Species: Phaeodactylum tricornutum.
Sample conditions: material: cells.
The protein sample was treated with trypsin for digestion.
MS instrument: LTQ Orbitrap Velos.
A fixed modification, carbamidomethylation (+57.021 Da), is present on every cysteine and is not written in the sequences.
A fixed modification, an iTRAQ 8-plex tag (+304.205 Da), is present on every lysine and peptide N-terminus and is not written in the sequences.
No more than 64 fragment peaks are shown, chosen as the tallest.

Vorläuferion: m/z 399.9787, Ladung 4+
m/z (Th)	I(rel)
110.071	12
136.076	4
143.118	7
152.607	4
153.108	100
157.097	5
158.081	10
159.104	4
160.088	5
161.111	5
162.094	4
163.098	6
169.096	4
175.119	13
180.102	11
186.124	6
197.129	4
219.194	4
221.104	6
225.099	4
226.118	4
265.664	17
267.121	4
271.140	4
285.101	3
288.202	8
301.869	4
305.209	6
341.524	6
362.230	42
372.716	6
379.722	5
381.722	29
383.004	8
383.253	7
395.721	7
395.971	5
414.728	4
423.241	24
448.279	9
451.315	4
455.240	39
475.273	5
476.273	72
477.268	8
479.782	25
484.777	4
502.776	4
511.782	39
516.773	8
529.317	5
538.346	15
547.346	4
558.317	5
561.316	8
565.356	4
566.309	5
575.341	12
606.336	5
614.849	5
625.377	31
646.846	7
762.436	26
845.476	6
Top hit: GNVLM[Oxidation]HSHLLR (99%)
Bond coverage: 9 of 10 | Protein's organism: Phaeodactylum tricornutum | Neutral mass: 1595.886 Da
Fragment assignments: 110.071 imm(H), 175.119 y1, 225.099 int(HS), 285.101 int(M[Oxidation]H), 288.202 y2, 341.524 y8^3+, 362.230 b1, 372.716 y6-H2O^2+, 381.722 y6^2+, 395.721 p-NH3^4+, 395.971 p-NH3^4+ M+1, 423.241 y7-CH4SO^2+, 448.279 a2, 455.240 y7^2+, 476.273 b2, 479.782 y8-CH4SO^2+, 502.776 y8-H2O^2+, 511.782 y8^2+, 529.317 y9-CH4SO^2+, 538.346 y4, 547.346 a3, 558.317 b3-NH3, 561.316 y9^2+, 575.341 b3, 625.377 y5, 646.846 b9-NH3^2+, 762.436 y6, 845.476 y7-CH4SO